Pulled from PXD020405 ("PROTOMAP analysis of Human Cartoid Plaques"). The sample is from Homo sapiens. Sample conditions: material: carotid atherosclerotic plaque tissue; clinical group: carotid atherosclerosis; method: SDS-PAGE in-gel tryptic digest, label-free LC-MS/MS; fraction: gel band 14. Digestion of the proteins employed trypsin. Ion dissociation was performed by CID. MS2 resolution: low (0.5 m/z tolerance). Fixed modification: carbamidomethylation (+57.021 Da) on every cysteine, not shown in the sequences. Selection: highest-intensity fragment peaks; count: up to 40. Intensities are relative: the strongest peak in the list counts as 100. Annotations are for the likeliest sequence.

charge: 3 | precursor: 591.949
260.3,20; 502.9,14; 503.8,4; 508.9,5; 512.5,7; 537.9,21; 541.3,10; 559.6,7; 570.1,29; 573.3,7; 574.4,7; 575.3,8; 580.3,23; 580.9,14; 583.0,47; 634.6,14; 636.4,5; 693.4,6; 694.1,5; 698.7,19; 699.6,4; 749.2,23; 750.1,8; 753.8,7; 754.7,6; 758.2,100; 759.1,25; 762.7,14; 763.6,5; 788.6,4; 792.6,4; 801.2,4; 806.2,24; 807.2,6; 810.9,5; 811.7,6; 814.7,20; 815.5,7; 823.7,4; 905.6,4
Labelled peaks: -
Possible sequences: no peptide assigned
Neutral mass: 1772.825 Da